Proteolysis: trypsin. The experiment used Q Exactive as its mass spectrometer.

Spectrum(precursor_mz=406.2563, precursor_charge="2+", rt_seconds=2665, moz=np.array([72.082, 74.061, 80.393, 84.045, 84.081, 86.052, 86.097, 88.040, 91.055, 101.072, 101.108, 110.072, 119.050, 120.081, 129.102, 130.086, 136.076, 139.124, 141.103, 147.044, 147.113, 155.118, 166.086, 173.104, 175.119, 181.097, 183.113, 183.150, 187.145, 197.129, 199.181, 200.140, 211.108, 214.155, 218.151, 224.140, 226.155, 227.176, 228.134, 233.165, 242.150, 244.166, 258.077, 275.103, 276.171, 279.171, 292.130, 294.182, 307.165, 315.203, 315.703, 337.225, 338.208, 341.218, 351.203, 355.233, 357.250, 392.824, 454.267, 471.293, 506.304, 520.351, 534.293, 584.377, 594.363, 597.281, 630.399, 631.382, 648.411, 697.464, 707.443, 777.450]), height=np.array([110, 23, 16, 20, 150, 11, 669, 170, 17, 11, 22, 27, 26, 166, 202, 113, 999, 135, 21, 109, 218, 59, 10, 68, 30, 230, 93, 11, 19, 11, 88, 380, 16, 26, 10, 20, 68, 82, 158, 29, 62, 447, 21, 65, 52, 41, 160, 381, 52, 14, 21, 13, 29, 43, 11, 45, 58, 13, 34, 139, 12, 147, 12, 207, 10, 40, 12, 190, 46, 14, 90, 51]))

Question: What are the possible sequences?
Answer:
1) NLINLPK | 0.95

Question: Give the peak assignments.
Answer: immonium K-NH3 = 84.081, immonium L/I = 86.097, immonium K = 101.108, y1-H2O = 129.102, y1-NH3 = 130.086, y1 = 147.113, a2 = 200.140, b2-NH3 = 211.108, y2-H2O = 226.155, b2 = 228.134, y2 = 244.166, b3 = 341.218, y3 = 357.250, y4-NH3 = 454.267, y4 = 471.293, y5 = 584.377, y6 = 697.464